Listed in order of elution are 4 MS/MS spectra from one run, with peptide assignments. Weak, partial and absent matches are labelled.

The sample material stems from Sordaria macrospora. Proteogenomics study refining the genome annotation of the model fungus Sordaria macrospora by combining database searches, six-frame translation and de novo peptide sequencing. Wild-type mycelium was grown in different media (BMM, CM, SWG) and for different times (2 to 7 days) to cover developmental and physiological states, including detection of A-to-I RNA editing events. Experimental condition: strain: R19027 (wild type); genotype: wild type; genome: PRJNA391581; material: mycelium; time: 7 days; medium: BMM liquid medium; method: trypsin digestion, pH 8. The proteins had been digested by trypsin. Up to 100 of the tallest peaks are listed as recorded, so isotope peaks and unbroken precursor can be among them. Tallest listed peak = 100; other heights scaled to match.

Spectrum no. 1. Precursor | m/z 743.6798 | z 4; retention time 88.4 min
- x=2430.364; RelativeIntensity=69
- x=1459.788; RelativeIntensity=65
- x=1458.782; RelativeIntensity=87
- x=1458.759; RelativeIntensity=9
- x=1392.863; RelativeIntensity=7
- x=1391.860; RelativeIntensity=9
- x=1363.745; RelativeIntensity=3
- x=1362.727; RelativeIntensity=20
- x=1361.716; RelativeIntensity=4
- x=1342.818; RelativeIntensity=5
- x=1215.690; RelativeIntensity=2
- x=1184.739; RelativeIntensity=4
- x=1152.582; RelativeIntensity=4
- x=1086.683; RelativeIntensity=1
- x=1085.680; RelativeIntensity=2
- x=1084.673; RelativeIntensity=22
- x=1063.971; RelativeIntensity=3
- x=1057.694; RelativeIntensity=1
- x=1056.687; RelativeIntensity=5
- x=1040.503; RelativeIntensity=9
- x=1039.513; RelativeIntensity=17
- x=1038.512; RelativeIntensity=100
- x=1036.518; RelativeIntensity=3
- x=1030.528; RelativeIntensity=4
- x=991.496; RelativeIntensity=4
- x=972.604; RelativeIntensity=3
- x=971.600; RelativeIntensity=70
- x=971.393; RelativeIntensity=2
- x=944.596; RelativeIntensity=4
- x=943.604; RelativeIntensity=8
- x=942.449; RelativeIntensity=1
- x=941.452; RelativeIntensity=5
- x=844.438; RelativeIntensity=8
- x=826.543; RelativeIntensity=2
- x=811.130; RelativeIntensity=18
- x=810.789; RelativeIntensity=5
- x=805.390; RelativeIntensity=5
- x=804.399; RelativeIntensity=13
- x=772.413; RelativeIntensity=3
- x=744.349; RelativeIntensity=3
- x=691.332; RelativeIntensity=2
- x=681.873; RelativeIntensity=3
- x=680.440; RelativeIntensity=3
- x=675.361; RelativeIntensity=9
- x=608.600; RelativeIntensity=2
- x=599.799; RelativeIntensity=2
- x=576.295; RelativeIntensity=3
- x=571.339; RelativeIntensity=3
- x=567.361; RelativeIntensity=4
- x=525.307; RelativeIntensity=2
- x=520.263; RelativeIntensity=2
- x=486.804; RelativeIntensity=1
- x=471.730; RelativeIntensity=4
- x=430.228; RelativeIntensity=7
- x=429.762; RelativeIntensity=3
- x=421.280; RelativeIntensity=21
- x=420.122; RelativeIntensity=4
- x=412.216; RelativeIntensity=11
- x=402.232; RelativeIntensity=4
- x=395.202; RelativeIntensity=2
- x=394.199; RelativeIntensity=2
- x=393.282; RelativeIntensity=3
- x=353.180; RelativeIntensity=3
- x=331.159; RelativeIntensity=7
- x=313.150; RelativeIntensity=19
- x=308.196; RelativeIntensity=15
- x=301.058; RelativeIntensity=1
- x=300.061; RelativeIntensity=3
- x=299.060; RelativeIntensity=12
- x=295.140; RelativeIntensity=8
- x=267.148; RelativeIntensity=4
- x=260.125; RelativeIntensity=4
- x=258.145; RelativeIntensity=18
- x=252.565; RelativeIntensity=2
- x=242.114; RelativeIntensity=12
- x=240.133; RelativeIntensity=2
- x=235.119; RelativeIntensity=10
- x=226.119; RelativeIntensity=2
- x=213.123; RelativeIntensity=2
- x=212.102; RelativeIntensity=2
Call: TASAVLPVTIRPPPIPPLLPHEWSLNR, probability 90%
Peaks accounted for: 240.133 -> internal-SAV-H2O | 242.114 -> b3-H2O | 258.145 -> internal-SAV | 260.125 -> b3 | 308.196 -> internal-PPI | 313.150 -> b4-H2O | 331.159 -> b4 | 402.232 -> a5 | 412.216 -> b5-H2O | 421.280 -> internal-IPPL | 430.228 -> b5 | 525.307 -> b6-H2O | 567.361 -> internal-PVTIR | 576.295 -> y9++ | 675.361 -> y5 | 804.399 -> y6 | 941.452 -> y7 | 942.449 -> y7 13C | 1038.512 -> y8 | 1039.513 -> y8 13C | 1361.716 -> y11 | 1458.782 -> y12 | 1459.788 -> y12 13C

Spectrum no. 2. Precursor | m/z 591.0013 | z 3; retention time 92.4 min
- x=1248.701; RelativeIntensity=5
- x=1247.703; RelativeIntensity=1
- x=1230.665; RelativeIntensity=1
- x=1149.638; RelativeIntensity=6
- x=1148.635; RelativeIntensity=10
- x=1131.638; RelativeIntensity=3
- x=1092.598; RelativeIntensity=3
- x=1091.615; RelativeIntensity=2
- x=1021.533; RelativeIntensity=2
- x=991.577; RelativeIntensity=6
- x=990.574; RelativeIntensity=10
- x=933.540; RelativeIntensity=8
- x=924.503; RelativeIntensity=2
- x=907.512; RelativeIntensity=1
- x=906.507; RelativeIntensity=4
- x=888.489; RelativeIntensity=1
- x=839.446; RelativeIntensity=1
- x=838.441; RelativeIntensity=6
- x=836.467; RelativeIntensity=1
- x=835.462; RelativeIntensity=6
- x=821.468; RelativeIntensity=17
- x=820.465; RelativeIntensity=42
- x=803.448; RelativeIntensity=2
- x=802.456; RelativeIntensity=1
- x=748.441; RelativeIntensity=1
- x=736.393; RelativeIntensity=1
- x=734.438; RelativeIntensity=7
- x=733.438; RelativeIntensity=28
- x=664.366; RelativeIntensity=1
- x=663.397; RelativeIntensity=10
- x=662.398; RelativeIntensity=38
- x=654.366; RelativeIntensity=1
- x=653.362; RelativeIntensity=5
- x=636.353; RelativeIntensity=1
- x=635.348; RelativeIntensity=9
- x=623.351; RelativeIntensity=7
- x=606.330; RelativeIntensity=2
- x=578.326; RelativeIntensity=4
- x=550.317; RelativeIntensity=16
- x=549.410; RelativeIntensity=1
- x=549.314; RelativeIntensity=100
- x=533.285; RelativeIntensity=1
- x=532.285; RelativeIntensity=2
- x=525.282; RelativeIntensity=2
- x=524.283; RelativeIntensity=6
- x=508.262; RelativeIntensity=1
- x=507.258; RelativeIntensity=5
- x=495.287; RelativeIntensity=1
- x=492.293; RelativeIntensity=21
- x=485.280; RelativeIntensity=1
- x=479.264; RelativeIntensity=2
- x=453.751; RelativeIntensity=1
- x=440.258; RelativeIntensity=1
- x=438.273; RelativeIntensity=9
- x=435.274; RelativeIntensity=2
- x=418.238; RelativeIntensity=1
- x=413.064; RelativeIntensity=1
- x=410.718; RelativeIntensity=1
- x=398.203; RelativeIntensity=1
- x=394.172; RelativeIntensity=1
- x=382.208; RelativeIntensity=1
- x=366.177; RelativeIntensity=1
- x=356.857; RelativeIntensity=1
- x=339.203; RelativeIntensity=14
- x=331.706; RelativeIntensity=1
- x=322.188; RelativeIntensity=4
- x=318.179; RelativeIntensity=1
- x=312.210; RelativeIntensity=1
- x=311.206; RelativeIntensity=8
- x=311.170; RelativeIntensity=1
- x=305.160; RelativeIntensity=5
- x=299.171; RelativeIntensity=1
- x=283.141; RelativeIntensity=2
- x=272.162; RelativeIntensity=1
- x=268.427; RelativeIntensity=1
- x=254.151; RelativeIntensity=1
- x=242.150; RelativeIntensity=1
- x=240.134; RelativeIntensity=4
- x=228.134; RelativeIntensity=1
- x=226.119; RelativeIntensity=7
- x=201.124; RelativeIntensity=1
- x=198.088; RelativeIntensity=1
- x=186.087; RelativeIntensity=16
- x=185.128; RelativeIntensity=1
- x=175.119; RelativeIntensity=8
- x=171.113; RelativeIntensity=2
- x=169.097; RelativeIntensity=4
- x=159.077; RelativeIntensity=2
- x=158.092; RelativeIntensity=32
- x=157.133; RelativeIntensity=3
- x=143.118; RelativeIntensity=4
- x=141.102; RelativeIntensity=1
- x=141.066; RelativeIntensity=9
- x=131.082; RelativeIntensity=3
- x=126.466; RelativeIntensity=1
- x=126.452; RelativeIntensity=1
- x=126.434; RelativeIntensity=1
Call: NAPAGLVGTGLSAIGGLFR, probability 99%
Peaks accounted for: 131.082 -> internal-GT-CO | 141.066 -> internal-GT-H2O | 141.102 -> internal-AP-CO | 143.118 -> internal-GL-CO | 157.133 -> internal-AI-CO | 158.092 -> a2 | 159.077 -> internal-GT | 169.097 -> internal-AP | 171.113 -> internal-GL | 175.119 -> y1 | 185.128 -> internal-AI | 186.087 -> b2 | 201.124 -> internal-LS | 226.119 -> internal-PAG | 228.134 -> internal-IGG | 240.134 -> internal-APA | 242.150 -> internal-AGL | 254.151 -> internal-TGL-H2O | 272.162 -> internal-TGL | 283.141 -> b3 | 299.171 -> internal-AIGG | 305.160 -> y2-NH3 | 318.179 -> internal-GLF | 322.188 -> y2 | 331.706 -> y6++ | 339.203 -> internal-PAGL | 394.172 -> b5-NH3 | 435.274 -> y3 | 438.273 -> internal-PAGLV | 492.293 -> y4 | 507.258 -> b6-NH3 | 508.262 -> b6-NH3 13C | 524.283 -> b6 | 525.282 -> b6 13C | 532.285 -> y5-NH3 | 533.285 -> y5-NH3 13C | 549.314 -> y5 | 550.317 -> y5 13C | 606.330 -> b7-NH3 | 623.351 -> b7 | 662.398 -> y6 | 663.397 -> y6 13C | 733.438 -> y7 | 734.438 -> y7 13C | 802.456 -> y8-H2O | 803.448 -> y8-NH3 | 820.465 -> y8 | 821.468 -> y8 13C | 838.441 -> b10 | 839.446 -> b10 13C | 990.574 -> y10 | 991.577 -> y10 13C | 1021.533 -> b12-NH3 | 1091.615 -> y11 | 1148.635 -> y12 | 1149.638 -> y12 13C | 1247.703 -> y13

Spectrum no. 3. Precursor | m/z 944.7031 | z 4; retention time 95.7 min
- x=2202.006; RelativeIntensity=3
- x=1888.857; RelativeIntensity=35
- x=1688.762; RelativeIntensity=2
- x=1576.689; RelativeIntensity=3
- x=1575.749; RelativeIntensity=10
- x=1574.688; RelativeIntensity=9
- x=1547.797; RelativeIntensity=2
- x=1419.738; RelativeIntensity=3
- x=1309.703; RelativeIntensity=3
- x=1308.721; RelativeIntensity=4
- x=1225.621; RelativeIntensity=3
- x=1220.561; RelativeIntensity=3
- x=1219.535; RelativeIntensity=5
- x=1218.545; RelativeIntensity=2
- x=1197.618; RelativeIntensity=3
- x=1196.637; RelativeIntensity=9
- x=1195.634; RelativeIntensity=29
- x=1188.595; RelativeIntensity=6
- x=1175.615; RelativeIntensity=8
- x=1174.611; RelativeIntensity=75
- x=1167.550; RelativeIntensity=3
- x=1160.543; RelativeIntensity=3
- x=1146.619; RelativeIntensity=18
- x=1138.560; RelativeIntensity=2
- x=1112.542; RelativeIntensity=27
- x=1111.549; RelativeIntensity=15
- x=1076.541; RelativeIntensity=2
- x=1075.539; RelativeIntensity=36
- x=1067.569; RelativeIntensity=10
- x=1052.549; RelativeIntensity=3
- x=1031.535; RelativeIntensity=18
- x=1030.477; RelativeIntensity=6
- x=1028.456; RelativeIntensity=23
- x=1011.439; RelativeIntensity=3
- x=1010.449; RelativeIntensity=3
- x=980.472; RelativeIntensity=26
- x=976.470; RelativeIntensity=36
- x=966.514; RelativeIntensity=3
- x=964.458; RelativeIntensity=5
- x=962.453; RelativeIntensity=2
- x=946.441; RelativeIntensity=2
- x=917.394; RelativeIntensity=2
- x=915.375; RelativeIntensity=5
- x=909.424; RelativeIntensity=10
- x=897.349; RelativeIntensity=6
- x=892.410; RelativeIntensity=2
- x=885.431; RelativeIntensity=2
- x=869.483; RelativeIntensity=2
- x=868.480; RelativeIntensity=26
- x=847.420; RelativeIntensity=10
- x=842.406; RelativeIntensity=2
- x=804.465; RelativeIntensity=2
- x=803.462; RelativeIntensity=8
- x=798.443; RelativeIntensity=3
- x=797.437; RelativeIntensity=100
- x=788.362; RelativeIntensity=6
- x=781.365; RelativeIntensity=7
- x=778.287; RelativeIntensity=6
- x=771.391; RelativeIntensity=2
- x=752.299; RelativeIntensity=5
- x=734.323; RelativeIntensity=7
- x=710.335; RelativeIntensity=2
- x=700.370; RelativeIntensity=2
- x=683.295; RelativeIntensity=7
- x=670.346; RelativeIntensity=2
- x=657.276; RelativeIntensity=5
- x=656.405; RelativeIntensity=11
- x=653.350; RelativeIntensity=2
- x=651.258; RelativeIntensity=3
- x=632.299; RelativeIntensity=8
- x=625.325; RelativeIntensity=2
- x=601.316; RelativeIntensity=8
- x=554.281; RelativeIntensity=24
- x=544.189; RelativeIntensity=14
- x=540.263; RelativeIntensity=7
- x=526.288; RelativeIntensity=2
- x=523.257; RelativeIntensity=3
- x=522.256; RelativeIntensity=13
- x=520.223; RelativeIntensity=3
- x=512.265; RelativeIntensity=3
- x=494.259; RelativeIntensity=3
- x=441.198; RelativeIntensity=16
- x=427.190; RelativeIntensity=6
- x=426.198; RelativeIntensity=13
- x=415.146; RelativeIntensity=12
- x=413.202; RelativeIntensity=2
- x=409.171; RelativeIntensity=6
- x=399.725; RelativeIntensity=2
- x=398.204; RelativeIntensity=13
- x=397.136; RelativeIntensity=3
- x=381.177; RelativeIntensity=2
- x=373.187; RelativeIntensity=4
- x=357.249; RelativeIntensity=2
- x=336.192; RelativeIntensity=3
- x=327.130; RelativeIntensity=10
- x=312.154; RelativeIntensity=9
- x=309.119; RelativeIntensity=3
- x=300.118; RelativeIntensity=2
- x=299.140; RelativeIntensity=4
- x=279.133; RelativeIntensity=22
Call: YRDELGIEVVPFQM[Oxidation]MTYLPDSDEYAPVDEIPK, probability 45%; alternatively YRDELGIEVVPFQMM[Oxidation]TYLPDSDEYAPVDEIPK, probability 45%
Same sequence; the site is what is uncertain.
Peaks accounted for for the first candidate: 300.118 -> internal-PDS | 312.154 -> internal-PVD | 357.249 -> y3 | 373.187 -> internal-PFQ | 413.202 -> internal-LPDS | 415.146 -> internal-PDSD | 441.198 -> internal-PVDE | 520.223 -> internal-PFQM[Oxidation] | 544.189 -> internal-PDSDE | 554.281 -> internal-PVDEI | 601.316 -> y5 | 651.258 -> internal-PFQM[Oxidation]M | 797.437 -> y7 | 798.443 -> y7 13C | 847.420 -> b7 | 868.480 -> y8 | 869.483 -> y8 13C | 976.470 -> b8 | 1031.535 -> y9 | 1075.539 -> b9 | 1076.541 -> b9 13C | 1146.619 -> a10 | 1174.611 -> b10 | 1175.615 -> b10 13C

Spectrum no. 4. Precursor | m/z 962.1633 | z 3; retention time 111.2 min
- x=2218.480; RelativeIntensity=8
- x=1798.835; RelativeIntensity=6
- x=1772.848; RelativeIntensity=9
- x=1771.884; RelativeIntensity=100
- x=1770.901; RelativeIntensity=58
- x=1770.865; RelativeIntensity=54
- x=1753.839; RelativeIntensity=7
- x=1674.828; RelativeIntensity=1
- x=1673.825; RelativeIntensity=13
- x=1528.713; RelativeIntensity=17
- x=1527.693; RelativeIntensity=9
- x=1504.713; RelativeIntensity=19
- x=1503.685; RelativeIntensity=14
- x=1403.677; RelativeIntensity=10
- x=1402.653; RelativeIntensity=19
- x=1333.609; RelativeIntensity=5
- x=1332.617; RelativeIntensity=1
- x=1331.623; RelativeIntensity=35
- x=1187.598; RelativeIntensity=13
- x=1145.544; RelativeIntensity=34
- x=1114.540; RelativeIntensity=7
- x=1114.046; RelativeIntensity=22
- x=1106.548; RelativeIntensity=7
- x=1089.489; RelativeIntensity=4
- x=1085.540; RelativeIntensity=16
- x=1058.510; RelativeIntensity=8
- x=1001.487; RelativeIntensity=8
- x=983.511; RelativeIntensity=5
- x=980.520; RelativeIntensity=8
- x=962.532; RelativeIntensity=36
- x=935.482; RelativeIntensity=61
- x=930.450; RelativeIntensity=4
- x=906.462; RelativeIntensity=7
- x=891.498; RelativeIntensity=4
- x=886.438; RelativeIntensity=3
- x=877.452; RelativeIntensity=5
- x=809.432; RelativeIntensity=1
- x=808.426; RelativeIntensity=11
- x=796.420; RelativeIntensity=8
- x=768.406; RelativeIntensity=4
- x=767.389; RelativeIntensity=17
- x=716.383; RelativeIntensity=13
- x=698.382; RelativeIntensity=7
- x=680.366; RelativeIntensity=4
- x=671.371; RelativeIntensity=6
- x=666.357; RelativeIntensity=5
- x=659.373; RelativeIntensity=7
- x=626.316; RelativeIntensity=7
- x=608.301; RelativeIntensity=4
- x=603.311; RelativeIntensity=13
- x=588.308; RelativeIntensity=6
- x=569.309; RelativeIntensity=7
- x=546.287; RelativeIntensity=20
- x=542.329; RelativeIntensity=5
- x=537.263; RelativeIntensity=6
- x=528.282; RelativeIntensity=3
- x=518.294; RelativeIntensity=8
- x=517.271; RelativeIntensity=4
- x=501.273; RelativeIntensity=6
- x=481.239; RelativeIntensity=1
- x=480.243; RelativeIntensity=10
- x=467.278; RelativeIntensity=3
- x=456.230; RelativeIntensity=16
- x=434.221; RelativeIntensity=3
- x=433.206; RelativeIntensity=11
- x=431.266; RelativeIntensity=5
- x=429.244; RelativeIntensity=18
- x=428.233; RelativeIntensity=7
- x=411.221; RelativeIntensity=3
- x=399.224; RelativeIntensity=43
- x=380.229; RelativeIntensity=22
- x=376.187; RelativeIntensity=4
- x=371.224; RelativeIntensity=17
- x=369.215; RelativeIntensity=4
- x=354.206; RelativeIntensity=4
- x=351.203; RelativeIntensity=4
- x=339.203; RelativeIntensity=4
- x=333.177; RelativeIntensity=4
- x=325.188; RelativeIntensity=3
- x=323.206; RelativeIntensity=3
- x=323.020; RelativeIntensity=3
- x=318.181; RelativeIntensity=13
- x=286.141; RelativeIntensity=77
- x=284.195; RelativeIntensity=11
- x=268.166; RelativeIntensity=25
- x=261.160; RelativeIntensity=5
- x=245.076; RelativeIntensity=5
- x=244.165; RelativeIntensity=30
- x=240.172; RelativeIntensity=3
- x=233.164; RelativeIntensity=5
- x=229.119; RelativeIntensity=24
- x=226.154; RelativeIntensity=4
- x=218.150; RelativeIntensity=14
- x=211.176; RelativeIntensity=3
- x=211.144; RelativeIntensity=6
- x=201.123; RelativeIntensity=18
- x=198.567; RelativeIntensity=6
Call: DLGLFLGPLGMPGLTAWSSYHEIGQPK, probability 99%
Peaks accounted for: 201.123 -> a2 | 226.154 -> y2-H2O | 229.119 -> b2 | 244.165 -> y2 | 268.166 -> internal-LGP | 284.195 -> internal-LGL | 286.141 -> b3 | 318.181 -> internal-GLF | 325.188 -> internal-GPLG | 399.224 -> b4 | 429.244 -> y4 | 431.266 -> internal-LGLF | 518.294 -> a5 | 528.282 -> b5-H2O | 542.329 -> y5 | 546.287 -> b5 | 659.373 -> b6 | 671.371 -> y6 | 698.382 -> b7-H2O | 716.383 -> b7 | 808.426 -> y7 | 809.432 -> y7 13C | 1058.510 -> y9 | 1145.544 -> y10 | 1331.623 -> y11 | 1332.617 -> y11 13C | 1402.653 -> y12 | 1673.825 -> y15 | 1674.828 -> y15 13C | 1753.839 -> y16-NH3 | 1770.865 -> y16